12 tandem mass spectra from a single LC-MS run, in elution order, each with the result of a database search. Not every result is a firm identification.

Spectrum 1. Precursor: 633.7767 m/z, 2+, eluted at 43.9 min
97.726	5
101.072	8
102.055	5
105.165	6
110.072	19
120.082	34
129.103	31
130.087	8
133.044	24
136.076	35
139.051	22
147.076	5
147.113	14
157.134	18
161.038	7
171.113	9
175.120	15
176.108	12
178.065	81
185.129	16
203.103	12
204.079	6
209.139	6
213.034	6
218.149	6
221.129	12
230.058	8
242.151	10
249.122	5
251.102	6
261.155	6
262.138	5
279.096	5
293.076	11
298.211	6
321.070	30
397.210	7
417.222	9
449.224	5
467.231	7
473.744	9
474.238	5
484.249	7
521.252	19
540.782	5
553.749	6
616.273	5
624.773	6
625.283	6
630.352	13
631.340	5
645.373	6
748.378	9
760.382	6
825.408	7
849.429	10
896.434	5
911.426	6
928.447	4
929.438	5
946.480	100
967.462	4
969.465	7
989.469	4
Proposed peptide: C[+57.0215]C[+57.0215]PTNIGTGMR
Estimated confidence: 0.99
Molecular formula: C48H83N17O17S3
Monoisotopic mass: 1265.5315 Da
Precursor mass error: +5.8 ppm
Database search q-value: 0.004
Protein: Arginine kinase 1 (NEMVEDRAFT_v1g79604, A7RER2)
Specificity: one end was not made by the enzyme
Fragment assignments:
175.120 → y1+
521.252 → y5+
748.378 → y7+
849.429 → y8+
946.480 → y9+
473.744 → y9++
321.070 → b2+
133.044 → a1+
293.076 → a2+
624.773 → prec-H2O++

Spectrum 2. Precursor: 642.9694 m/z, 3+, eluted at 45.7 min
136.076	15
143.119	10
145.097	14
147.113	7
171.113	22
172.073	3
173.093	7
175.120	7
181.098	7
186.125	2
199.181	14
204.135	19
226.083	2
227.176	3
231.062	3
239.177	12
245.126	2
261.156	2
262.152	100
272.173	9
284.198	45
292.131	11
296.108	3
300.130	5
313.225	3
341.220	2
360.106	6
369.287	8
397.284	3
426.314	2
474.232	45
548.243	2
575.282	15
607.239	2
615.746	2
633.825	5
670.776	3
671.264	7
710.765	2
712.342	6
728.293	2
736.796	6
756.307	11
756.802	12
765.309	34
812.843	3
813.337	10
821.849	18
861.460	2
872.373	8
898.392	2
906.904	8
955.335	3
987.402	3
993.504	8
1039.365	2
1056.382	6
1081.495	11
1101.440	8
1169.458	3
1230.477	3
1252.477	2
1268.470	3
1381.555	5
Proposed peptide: IGIIGNQENDC[+57.0215]HTPDSR picked at isotope +1
Estimated confidence: 0.99
Molecular formula: C77H124N26O30S
Monoisotopic mass: 1924.8697 Da
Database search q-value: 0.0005
Protein: Fibrinogen C-terminal domain-containing protein (NEMVEDRAFT_v1g248548, A7T1U4)
Fragment assignments:
175.120 → y1+
262.152 → y2+
474.232 → y4+
575.282 → y5+
712.342 → y6+
872.373 → y7+
987.402 → y8+
1101.440 → y9+
1230.477 → y10+
615.746 → y10++
736.796 → y12++
765.309 → y13++
821.849 → y14++
906.904 → y16++
171.113 → b2+
284.198 → b3+
397.284 → b4+
245.126 → y2-NH3+
607.239 → y10-NH3++
670.776 → y11-H2O++
671.264 → y11-NH3++
756.307 → y13-H2O++
756.802 → y13-NH3++
812.843 → y14-H2O++
813.337 → y14-NH3++
898.392 → y16-NH3++
143.119 → a2+
369.287 → a4+
172.073 → int(GN)
199.181 → int(II-CO)
227.176 → int(II)
300.130 → int(GNQ)
341.220 → int(GIIG)

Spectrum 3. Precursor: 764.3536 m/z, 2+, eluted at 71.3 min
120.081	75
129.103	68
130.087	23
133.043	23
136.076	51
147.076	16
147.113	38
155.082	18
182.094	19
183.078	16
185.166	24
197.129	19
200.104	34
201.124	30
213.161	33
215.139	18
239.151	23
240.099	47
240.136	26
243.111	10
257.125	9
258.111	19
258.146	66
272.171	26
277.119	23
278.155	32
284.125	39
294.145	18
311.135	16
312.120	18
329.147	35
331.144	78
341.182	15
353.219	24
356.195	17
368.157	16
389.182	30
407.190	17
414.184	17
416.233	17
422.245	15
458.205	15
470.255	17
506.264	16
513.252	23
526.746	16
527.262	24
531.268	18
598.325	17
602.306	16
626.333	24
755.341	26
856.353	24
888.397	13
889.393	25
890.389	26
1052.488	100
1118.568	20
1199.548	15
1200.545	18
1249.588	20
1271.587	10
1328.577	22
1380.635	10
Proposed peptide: QAEFPVQC[+57.0215]TYER
Estimated confidence: 0.70
Fragment assignments:
856.353 → y6+
1052.488 → y8+
526.746 → y8++
1199.548 → y9+
1328.577 → y10+
200.104 → b2+
329.147 → b3+
182.094 → b2-H2O+
183.078 → b2-NH3+
311.135 → b3-H2O+
312.120 → b3-NH3+
458.205 → b4-H2O+
755.341 → prec-H2O++
120.081 → Imm-F
133.043 → Imm-C(cam)
136.076 → Imm-Y
1200.545 → y9+ 13C

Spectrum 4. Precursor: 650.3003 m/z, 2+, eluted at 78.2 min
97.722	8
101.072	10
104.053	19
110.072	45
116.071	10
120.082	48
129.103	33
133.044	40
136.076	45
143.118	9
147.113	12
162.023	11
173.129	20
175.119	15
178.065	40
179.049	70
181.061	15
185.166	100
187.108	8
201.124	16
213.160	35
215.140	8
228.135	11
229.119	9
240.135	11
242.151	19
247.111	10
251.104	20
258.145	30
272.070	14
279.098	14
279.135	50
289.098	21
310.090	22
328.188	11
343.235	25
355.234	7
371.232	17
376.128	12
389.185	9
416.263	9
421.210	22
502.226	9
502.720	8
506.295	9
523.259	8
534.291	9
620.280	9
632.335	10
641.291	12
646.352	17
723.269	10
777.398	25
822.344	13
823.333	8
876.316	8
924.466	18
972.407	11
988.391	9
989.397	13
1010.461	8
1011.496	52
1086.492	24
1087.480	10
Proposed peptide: C[+57.0215]QSFMTELQR
Estimated confidence: 0.99
Molecular formula: C53H86N16O18S2
Monoisotopic mass: 1298.5747 Da
Precursor mass error: +8.7 ppm
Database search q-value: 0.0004
Protein: Glutamate dehydrogenase (NEMVEDRAFT_v1g227888, A7RFX2)
Specificity: one end was not made by the enzyme
Fragment assignments:
175.119 → y1+
416.263 → y3+
646.352 → y5+
777.398 → y6+
924.466 → y7+
1011.496 → y8+
289.098 → b2+
376.128 → b3+
272.070 → b2-NH3+
133.044 → a1+
641.291 → prec-H2O++
101.072 → Imm-Q
104.053 → Imm-M
120.082 → Imm-F

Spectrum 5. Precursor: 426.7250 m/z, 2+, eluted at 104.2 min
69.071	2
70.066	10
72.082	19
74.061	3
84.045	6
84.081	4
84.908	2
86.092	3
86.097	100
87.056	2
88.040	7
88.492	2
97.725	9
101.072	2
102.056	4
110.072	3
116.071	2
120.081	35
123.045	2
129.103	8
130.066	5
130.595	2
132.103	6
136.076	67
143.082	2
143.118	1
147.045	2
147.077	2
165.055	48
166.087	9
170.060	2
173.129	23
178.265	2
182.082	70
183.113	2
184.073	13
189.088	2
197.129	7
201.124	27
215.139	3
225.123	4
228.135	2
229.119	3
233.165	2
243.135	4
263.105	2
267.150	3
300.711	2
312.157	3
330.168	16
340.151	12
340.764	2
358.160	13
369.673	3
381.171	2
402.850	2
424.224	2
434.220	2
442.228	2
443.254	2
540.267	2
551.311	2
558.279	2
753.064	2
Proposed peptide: TVELDIY
Estimated confidence: 0.95
Molecular formula: C39H61N7O14
Monoisotopic mass: 851.4276 Da
Precursor mass error: +9.1 ppm
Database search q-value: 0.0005
Protein: Gelsolin-like domain-containing protein (NEMVEDRAFT_v1g177729, A7RGU9)
Specificity: one end was not made by the enzyme
Fragment assignments:
182.082 → y1+
201.124 → b2+
330.168 → b3+
443.254 → b4+
558.279 → b5+
183.113 → b2-H2O+
312.157 → b3-H2O+
540.267 → b5-H2O+
74.061 → a1+
173.129 → a2+
215.139 → int(EL-CO)
225.123 → int(EL-H2O)
229.119 → int(VE)
243.135 → int(EL)
340.151 → int(ELD-H2O)
358.160 → int(ELD)
72.082 → Imm-V
84.045 → Imm-E-H2O
86.097 → Imm-L/I
88.040 → Imm-D
102.056 → Imm-E
136.076 → Imm-Y

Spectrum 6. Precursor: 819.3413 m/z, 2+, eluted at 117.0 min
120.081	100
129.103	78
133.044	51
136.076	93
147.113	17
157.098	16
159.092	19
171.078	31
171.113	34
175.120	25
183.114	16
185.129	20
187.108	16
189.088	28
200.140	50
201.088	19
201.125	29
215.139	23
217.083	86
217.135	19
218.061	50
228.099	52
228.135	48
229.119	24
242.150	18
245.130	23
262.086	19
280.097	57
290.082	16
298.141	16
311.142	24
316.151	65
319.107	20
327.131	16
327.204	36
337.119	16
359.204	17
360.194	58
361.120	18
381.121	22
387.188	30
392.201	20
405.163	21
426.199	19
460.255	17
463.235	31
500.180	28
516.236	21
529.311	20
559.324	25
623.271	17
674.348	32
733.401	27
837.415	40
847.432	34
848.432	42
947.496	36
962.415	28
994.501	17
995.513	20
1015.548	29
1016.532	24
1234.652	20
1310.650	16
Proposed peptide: SEVAEC[+57.0215]PFFAYGC[+57.0215]T
Estimated confidence: 0.99
Molecular formula: C72H100N16O24S2
Monoisotopic mass: 1636.6538 Da
Precursor mass error: +8.7 ppm
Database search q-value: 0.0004
Protein: Uncharacterized protein (NEMVEDRAFT_v1g210724, A7SDT8)
Specificity: one end was not made by the enzyme
Fragment assignments:
280.097 → y2+
337.119 → y3+
500.180 → y4+
962.415 → y8+
217.083 → b2+
316.151 → b3+
387.188 → b4+
516.236 → b5+
262.086 → y2-H2O+
319.107 → y3-H2O+
298.141 → b3-H2O+
189.088 → a2+
361.120 → int(AEC[+57.0215])
381.121 → int(YGC[+57.0215])
392.201 → int(PFF)
405.163 → int(C[+57.0215]PF)
463.235 → int(PFFA)
120.081 → Imm-F
133.044 → Imm-C(cam)
136.076 → Imm-Y

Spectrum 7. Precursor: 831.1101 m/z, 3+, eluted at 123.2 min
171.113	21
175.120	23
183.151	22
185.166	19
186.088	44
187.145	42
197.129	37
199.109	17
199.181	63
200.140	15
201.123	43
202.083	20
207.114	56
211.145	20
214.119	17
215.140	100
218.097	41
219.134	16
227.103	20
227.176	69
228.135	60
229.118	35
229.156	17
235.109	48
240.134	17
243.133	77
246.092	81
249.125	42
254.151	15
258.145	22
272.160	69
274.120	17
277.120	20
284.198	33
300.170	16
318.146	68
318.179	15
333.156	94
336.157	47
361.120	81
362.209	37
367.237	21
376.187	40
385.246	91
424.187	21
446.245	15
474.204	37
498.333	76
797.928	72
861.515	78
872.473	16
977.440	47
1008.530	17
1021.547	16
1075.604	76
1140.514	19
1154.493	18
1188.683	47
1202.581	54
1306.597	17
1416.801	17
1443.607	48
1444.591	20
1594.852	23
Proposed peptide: SFTIVNSFPELSDSHVEITIVR picked at isotope +1
Estimated confidence: 0.60
Fragment assignments:
175.120 → y1+
1594.852 → y14+
797.928 → y14++
235.109 → b2+
336.157 → b3+
318.146 → b3-H2O+
207.114 → a2+

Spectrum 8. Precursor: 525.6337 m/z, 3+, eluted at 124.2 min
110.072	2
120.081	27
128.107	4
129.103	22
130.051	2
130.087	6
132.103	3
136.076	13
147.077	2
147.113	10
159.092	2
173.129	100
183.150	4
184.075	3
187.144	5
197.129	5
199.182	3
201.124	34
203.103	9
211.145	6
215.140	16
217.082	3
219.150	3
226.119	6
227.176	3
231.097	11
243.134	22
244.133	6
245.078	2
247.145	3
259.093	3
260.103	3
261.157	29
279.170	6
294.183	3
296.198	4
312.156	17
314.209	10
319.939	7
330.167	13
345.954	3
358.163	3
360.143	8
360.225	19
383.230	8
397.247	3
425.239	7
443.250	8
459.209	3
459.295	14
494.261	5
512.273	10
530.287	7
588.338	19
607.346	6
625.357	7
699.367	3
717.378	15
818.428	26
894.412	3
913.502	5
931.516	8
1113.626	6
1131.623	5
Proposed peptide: SILESILTEEVVNK picked at isotope +1
Estimated confidence: 0.99
Molecular formula: C69H120N16O25
Monoisotopic mass: 1572.8611 Da
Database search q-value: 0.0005
Protein: PX domain-containing protein kinase-like protein (NEMVEDRAFT_v1g228135, A7RJF7)
Fragment assignments:
147.113 → y1+
261.157 → y2+
360.225 → y3+
459.295 → y4+
588.338 → y5+
717.378 → y6+
818.428 → y7+
931.516 → y8+
1131.623 → y10+
201.124 → b2+
314.209 → b3+
443.250 → b4+
530.287 → b5+
129.103 → y1-H2O+
130.087 → y1-NH3+
244.133 → y2-NH3+
699.367 → y6-H2O+
913.502 → y8-H2O+
1113.626 → y10-H2O+
296.198 → b3-H2O+
425.239 → b4-H2O+
512.273 → b5-H2O+
625.357 → b6-H2O+
173.129 → a2+
187.144 → int(LT-CO)
197.129 → int(LT-H2O)
199.182 → int(IL-CO)
203.103 → int(TE-CO)
215.140 → int(LT)
217.082 → int(ES)
227.176 → int(IL)
231.097 → int(TE)
243.134 → int(LE)
259.093 → int(EE)
312.156 → int(LES-H2O)
330.167 → int(LES)
358.163 → int(EEV)
360.143 → int(TEE)
459.209 → int(TEEV)

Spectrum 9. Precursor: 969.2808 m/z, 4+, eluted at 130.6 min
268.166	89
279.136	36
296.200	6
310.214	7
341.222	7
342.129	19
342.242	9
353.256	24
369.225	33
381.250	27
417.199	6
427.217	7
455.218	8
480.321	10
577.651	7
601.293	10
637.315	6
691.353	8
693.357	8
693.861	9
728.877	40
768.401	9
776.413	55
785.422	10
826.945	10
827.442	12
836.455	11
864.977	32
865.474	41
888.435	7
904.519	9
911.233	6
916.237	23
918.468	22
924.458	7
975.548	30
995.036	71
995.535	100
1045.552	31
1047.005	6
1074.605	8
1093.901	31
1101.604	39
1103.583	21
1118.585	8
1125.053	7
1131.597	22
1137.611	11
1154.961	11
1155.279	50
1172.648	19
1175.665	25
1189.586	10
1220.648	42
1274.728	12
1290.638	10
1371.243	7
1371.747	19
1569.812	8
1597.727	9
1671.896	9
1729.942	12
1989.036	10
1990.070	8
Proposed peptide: VIPVAIGDEVHPGELAALTPYPEDIVTVAKPFYPPR picked at isotope +3
Estimated confidence: 0.90
Molecular formula: C182H280N42O51
Monoisotopic mass: 3870.0608 Da
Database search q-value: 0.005
Protein: VWFA domain-containing protein (NEMVEDRAFT_v1g207953, A7S7E3)
Fragment assignments:
369.225 → y3+
776.413 → y6+
904.519 → y7+
975.548 → y8+
1074.605 → y9+
1175.665 → y10+
1274.728 → y11+
864.977 → y15++
1989.036 → y17+
995.036 → y17++
1045.552 → y18++
1137.611 → y20++
1371.243 → y25++
310.214 → b3+
480.321 → b5+
1220.648 → y22-H2O++
268.166 → int(PVA)
341.222 → int(VAIG)
342.129 → int(PED)
381.250 → int(IPVA)
455.218 → int(PEDI)
865.474 → y15++ 13C
995.535 → y17++ 13C
1371.747 → y25++ 13C

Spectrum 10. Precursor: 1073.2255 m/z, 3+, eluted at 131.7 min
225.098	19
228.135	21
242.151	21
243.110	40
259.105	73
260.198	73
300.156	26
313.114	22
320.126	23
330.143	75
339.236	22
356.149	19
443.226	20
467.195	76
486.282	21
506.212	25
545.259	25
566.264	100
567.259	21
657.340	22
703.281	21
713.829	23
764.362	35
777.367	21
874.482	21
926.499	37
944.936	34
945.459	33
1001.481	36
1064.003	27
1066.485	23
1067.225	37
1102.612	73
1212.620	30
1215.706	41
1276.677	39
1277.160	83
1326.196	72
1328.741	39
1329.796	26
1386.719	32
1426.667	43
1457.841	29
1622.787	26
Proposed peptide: GFFDVVKETDDIAGQHELIVENLNSSVLK picked at isotope +1
Estimated confidence: 0.90
Molecular formula: C143H226N36O48
Monoisotopic mass: 3215.6350 Da
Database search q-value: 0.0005
Protein: Uncharacterized protein (NEMVEDRAFT_v1g160673, A7RMS6)
Fragment assignments:
260.198 → y2+
1102.612 → y10+
1215.706 → y11+
1457.841 → y13+
1212.620 → y22++
1276.677 → y23++
1326.196 → y24++
467.195 → b4+
566.264 → b5+
1622.787 → b15+
944.936 → b17++
1001.481 → b18++
1067.225 → prec-NH3+++
228.135 → int(NL)
242.151 → int(IAG)
300.156 → int(DIA)

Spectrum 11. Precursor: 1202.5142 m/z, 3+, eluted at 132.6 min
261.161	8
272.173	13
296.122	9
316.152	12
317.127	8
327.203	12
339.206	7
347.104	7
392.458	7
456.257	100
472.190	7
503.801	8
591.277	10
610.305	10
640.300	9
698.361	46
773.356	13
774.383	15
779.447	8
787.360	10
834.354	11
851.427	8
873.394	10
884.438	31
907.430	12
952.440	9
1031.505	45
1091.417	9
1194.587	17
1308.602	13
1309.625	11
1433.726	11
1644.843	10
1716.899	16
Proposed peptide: LTC[+57.0215]GEC[+57.0215]IQTSPEC[+57.0215]GWC[+57.0215]EDLNYFWGGQPSPR picked at isotope +1
Estimated confidence: 0.85
Molecular formula: C154H222N42O51S4
Monoisotopic mass: 3603.4952 Da
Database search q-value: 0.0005
Protein: Integrin beta (NEMVEDRAFT_v1g80868, A7RGD5)
Fragment assignments:
272.173 → y2+
456.257 → y4+
698.361 → y7+
884.438 → y8+
1031.505 → y9+
1194.587 → y10+
1308.602 → y11+
834.354 → b7+
347.104 → int(C[+57.0215]GE)

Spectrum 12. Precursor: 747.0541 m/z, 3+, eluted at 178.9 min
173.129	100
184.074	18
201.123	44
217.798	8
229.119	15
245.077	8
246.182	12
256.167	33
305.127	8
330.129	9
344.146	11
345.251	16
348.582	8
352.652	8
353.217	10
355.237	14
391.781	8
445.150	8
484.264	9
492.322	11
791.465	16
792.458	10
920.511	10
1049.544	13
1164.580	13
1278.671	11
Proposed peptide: SILDDVSMVLDEEAEVFVVK picked at isotope +2
Estimated confidence: 0.90
Molecular formula: C99H161N21O35S
Monoisotopic mass: 2236.1185 Da
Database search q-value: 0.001
Protein: PWI domain-containing protein (NEMVEDRAFT_v1g134867, A7SW43)
Fragment assignments:
246.182 → y2+
345.251 → y3+
173.129 → y3++
492.322 → y4+
791.465 → y7+
920.511 → y8+
1049.544 → y9+
1164.580 → y10+
201.123 → b2+
229.119 → int(LD)
245.077 → int(DE)
330.129 → int(DDV)
344.146 → int(LDD)

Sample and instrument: The biological source of the sample is Nematostella vectensis. The sample: material: whole polyps (3 females pooled); strain: North Carolina population; treatment: control (20 °C, normal conditions). Peptides were produced with trypsin as the protease. Instrument: Q Exactive (fragmentation by HCD).